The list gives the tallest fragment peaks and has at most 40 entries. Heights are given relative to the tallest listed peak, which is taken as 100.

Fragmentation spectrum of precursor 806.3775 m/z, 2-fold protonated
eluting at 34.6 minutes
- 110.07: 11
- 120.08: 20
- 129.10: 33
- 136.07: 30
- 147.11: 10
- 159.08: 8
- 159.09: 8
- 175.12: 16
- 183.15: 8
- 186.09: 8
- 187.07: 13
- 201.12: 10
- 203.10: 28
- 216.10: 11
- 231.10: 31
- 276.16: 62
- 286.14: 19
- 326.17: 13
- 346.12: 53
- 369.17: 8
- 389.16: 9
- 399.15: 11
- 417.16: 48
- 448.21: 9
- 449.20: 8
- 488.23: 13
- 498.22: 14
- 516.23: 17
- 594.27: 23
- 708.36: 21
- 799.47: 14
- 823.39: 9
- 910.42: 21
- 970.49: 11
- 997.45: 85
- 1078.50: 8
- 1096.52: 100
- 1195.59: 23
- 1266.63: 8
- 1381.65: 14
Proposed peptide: TEDAVVSSDFLGDTR
Confidence: 0.99
Alternative assignments: none close
Modified residues: none
Theoretical neutral mass: 1610.7424 Da
Error: -1.2 ppm
Intensity explained: 76%
Bonds covered: 11 of 14
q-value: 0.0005
Peaks accounted for: 120.08 (F immonium) | 159.08 (int DA-CO) | 175.12 (y1+) | 187.07 (int DA) | 203.10 (a2+) | 231.10 (b2+) | 276.16 (y2+) | 286.14 (int DAV) | 346.12 (b3+) | 389.16 (a4+) | 399.15 (b4-H2O+) | 417.16 (b4+) | 448.21 (y4+) | 488.23 (a5+) | 498.22 (b5-H2O+) | 516.23 (b5+) | 708.36 (y6+) | 823.39 (y7+) | 910.42 (y8+) | 997.45 (y9+) | 1078.50 (y10-H2O+) | 1096.52 (y10+) | 1195.59 (y11+) | 1266.63 (y12+) | 1381.65 (y13+)

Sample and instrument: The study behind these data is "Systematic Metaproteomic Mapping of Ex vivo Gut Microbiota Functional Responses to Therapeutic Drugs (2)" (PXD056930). Experimental condition: organism: human gut metagenome; material: feces (ex vivo cultured gut microbiota). Enzyme: trypsin. The peptide ions were fragmented by HCD; the mass spectrometer was Orbitrap Exploris 480.